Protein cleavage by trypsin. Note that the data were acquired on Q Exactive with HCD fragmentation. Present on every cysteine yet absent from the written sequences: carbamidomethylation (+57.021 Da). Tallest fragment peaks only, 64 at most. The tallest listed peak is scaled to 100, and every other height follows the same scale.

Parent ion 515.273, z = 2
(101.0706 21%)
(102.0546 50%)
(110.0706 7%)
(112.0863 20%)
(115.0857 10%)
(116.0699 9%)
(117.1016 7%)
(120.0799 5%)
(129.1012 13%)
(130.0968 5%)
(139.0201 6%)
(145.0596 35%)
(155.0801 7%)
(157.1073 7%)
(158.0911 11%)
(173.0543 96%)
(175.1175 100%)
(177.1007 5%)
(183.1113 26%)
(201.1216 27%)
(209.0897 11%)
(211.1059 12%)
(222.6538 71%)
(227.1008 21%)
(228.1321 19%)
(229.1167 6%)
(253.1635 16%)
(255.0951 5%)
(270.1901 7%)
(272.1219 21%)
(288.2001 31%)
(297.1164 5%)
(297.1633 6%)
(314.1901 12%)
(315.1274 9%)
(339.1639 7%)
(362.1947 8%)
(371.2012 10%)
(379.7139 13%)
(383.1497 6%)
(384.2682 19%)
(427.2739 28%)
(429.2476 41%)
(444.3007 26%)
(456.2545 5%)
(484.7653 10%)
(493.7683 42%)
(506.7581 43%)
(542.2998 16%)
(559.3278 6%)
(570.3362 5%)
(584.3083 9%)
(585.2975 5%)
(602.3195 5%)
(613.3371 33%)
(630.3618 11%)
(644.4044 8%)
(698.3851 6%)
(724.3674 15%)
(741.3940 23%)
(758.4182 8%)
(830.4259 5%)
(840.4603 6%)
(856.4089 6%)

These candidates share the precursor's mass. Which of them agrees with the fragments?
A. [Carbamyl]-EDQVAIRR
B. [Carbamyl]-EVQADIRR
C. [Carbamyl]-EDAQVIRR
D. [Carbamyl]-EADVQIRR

B fits best.

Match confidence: probable, 90%
Peak labels:
- 101.07: imm. Q
- 102.05: imm. E
- 112.09: imm. R-NH3
- 145.06: a1
- 157.11: y1-H2O
- 158.09: y1-NH3
- 173.05: b1
- 175.12: y1
- 201.12: DI-CO internal
- 228.13: VQ internal
- 229.12: DI internal
- 270.19: IR internal
- 272.12: b2
- 314.19: y2-NH3
- 315.13: QAD internal
- 371.20: y6-NH3^2
- 379.71: y6^2
- 383.15: b3-NH3
- 427.27: y3-NH3
- 429.25: y7^2
- 444.30: y3
- 456.25: ADIR internal
- 506.76: prec-NH3^2
- 542.30: y4-NH3
- 559.33: y4
- 613.34: y5-NH3
- 630.36: y5
- 741.39: y6-NH3
- 758.42: y6
- 840.46: y7-NH3